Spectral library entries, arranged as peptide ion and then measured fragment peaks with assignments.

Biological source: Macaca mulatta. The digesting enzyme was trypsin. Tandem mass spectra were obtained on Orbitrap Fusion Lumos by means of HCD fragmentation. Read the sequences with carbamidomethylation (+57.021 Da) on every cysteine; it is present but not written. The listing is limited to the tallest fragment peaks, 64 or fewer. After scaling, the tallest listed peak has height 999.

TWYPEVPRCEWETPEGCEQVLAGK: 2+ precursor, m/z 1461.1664
  (162.348 57)
  (162.405 92)
  (162.461 66)
  (178.198 186)
  (178.218 999)
  (186.853 52)
  (198.294 58)
  (204.134 166) "y2+"
  (227.104 95) "internal PE"
  (256.248 68)
  (256.847 69)
  (260.140 283) "a2+"
  (275.172 377) "y3+"
  (288.135 579) "b2+"
  (296.962 66)
  (326.170 139) "internal PEV"
  (388.257 431) "y4+"
  (390.168 107) "internal YPE"
  (451.198 192) "b3+"
  (487.325 174) "y5+"
  (615.381 149) "y6+"
  (701.260 157) "internal PEGCEQ"
  (744.422 87) "y7+"
  (776.359 104) "b6+"
  (789.392 68)
  (800.319 141)
  (801.334 81)
  (961.465 128) "y9+"
  (993.413 154)
  (1042.440 75)
  (1073.499 84) "y18++"
  (1074.461 78)
  (1092.959 73)
  (1123.030 90) "y19++"
  (1124.481 88)
  (1187.574 405) "y11+"
  (1218.509 92)
  (1236.070 306) "y21++"
  (1236.574 571) "y21++ iso1"
  (1284.574 120)
  (1285.572 123)
  (1288.626 87) "y12+"
  (1289.625 118) "y12+ iso1"
  (1318.114 135)
  (1318.594 311) "b10+"
  (1419.664 81)
  (1439.646 96)
  (1452.692 131)
  (1453.161 210)
  (1453.621 98)
  (1603.714 86) "y14+"
  (1605.675 78)
  (1633.705 333) "b12+"
  (1734.757 411) "b13+"
  (1736.787 111)
  (1960.844 116) "b15+"
Reliability: very high

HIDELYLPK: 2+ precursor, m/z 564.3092
  (107.737 44)
  (110.071 786) "imm(H)"
  (116.612 46)
  (120.081 221)
  (129.102 602) "y1-H2O+"
  (130.087 74) "y1-NH3+"
  (136.075 248) "imm(Y)"
  (138.067 67)
  (147.113 228) "y1+"
  (149.152 212)
  (149.159 339)
  (149.173 773)
  (155.118 68)
  (175.120 106)
  (178.216 157)
  (183.148 68)
  (215.139 94)
  (216.793 67)
  (222.158 68)
  (223.155 460) "a2+"
  (226.118 152)
  (226.156 158) "y2-H2O+"
  (244.166 999) "y2+"
  (251.150 244) "b2+"
  (358.160 83) "internal IDE"
  (472.771 96)
  (504.266 90)
  (536.298 530)
  (558.919 116)
  (568.792 90)
  (608.309 257) "b5+"
  (625.321 99)
  (629.331 130)
  (675.321 103)
  (719.337 75)
  (720.335 185)
  (723.905 127)
  (741.351 111)
  (743.374 162) "a6+"
  (771.368 474) "b6+"
  (776.403 126)
  (777.857 181)
  (813.214 80)
  (856.450 85)
  (877.466 274) "y7+"
  (884.452 313) "b7+"
  (885.440 152)
  (990.555 118) "y8+"
Reliability: very high

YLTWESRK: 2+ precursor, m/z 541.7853
  (110.071 74)
  (117.587 29)
  (129.102 73) "y1-H2O+"
  (130.066 46)
  (136.075 378) "imm(Y)"
  (140.224 41)
  (146.092 37)
  (175.119 72)
  (178.208 350)
  (209.320 47)
  (249.160 723) "a2+"
  (277.155 270) "b2+"
  (288.135 46) "internal TW"
  (320.762 56)
  (354.235 55)
  (359.160 56)
  (378.199 55) "b3+"
  (390.244 140) "y3+"
  (394.706 116) "y6-H2O++"
  (403.712 331) "y6++"
  (460.252 133) "y7++"
  (460.760 57)
  (475.239 70)
  (481.231 78)
  (490.235 212)
  (496.237 290)
  (505.242 755)
  (511.242 331)
  (511.730 54)
  (518.249 56)
  (519.287 235) "y4+"
  (520.247 860)
  (522.699 53)
  (527.175 70)
  (527.256 243)
  (532.779 116) "precursor-H2O++"
  (533.264 225) "precursor-NH3++"
  (533.754 68)
  (678.331 80)
  (705.368 287) "y5+"
  (762.375 65)
  (806.416 999) "y6+"
  (856.364 59)
  (919.503 96) "y7+"
  (1045.559 210)
  (1091.137 51)
Reliability: very high

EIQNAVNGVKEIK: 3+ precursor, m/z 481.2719
  (129.066 229)
  (129.102 253) "y1-H2O+"
  (130.086 102) "y1-NH3+"
  (143.118 92) "internal AV-CO"
  (147.113 311) "y1+"
  (158.092 156) "internal NA-CO"
  (170.119 68)
  (171.113 212) "internal AV"
  (175.119 99)
  (178.216 321)
  (186.088 147) "internal NA"
  (191.118 90)
  (197.109 80)
  (197.129 999)
  (199.108 124)
  (215.139 704) "a2+"
  (225.124 196) "b2-H2O+"
  (226.083 103)
  (229.079 69)
  (242.150 78) "internal IQ"
  (243.108 112) "internal QN"
  (243.135 62) "b2+"
  (246.182 63)
  (260.197 381) "y2+"
  (282.145 69)
  (285.156 86) "internal NAV"
  (297.119 121)
  (314.145 122) "internal QNA"
  (351.165 147)
  (353.183 169) "b3-H2O+"
  (368.196 106)
  (371.231 70) "y3-H2O+"
  (379.167 130)
  (386.878 98)
  (394.241 185) "y7++"
  (394.562 121)
  (394.897 129)
  (395.223 75)
  (404.890 75)
  (428.710 75)
  (435.202 208)
  (443.772 193) "y8++"
  (471.755 110)
  (472.249 61)
  (479.292 217) "y9++"
  (517.337 111) "y4+"
  (527.800 71) "y10-NH3++"
  (528.286 127)
  (536.313 377) "y10++"
  (548.289 91)
  (583.321 145)
  (591.339 220) "y11-H2O++"
  (591.832 522) "y11-NH3++"
  (600.338 77) "y11++"
  (641.366 66)
  (661.375 95)
  (673.429 162) "y6+"
  (762.415 306)
  (770.441 96) "y7-NH3+"
  (787.469 531) "y7+"
  (795.404 72)
  (863.465 242)
  (886.535 234) "y8+"
  (957.567 104) "y9+"
Reliability: very high

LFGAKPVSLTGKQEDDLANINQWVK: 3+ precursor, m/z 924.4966
  (159.092 387) "imm(W)"
  (178.203 144)
  (178.223 129)
  (186.124 281) "internal GK"
  (200.139 264) "internal AK"
  (219.149 271)
  (233.165 640) "a2+"
  (246.182 203) "y2+"
  (247.145 153)
  (257.161 248) "internal KQ"
  (261.160 398) "b2+"
  (276.135 166) "internal FGA"
  (284.160 120) "internal PVS"
  (318.182 999) "b3+"
  (357.251 223)
  (361.224 291) "a4+"
  (389.220 394) "b4+"
  (428.288 149)
  (432.261 360) "y3+"
  (517.316 177) "b5+"
  (560.321 186) "y4+"
  (664.894 136)
  (674.364 457) "y5+"
  (683.409 165)
  (713.439 164) "b7+"
  (786.424 141) "b15++"
  (787.431 417)
  (811.471 138)
  (843.942 181) "b16++"
  (900.481 157) "b17++"
  (901.491 587) "y7+"
  (913.542 246) "b9+"
  (919.160 167)
  (940.525 163)
  (957.526 306)
  (972.528 567) "y8+"
  (993.022 162) "b19++"
  (993.519 276) "b19++ iso1"
  (1014.602 205) "b10+"
  (1030.026 122) "y18++"
  (1044.556 412)
  (1049.577 141) "b20++"
  (1055.545 149)
  (1071.605 155)
  (1085.606 440) "y9+"
  (1107.086 167)
  (1119.090 134) "y20-H2O++"
  (1128.087 794) "y20++"
  (1157.627 189)
  (1170.585 238)
  (1192.629 166)
  (1199.707 203) "b12+"
  (1200.651 398) "y10+"
  (1256.159 230) "y23++"
  (1272.666 219)
  (1315.663 401) "y11+"
  (1375.728 176)
  (1400.728 130)
  (1427.689 129) "y12-NH3+"
  (1444.710 409) "y12+"
  (1555.728 203) "y13-NH3+"
  (1556.753 170)
  (1572.769 268) "y13+"
  (1602.791 163)
Reliability: very high